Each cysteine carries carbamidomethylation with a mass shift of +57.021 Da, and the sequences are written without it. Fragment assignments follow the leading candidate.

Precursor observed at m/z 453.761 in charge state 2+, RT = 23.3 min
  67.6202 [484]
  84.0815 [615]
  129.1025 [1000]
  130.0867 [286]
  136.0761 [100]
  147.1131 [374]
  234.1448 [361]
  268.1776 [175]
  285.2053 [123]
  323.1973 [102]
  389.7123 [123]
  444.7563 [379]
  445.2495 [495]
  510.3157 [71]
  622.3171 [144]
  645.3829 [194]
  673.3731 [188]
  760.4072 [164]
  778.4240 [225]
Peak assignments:
  147.11 y1
  234.14 y2
  622.32 y5
  778.42 y6
  389.71 y6^2
  285.21 b2
  510.32 b4
  673.37 b5
  760.41 b6
  129.10 y1-18
  130.09 y1-17
  268.18 b2-17
  645.38 a5
  444.76 p-18^2
  445.25 p-17^2
  84.08 imm. K-17
  136.08 imm. Y
Interpretation: KRPQYSK (99%)
Calculated mass: 905.5083 Da | Backbone bonds with an ion: 5 of 6 | From protein: Small ribosomal subunit protein uS9 (rpsI, Q88N96) | Position in protein: 123-129 | Neutral mass: 905.507 Da

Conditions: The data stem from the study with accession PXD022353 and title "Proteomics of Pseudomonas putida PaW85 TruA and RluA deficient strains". Species sampled: Pseudomonas putida KT2440. Experimental condition: strain: PaW85 (KT2440 isogenic); material: whole cells; genotype: wild type; medium: M9 glucose + casamino acids; time: mid-log phase. Enzyme: trypsin. The peptides were measured on LTQ Orbitrap XL.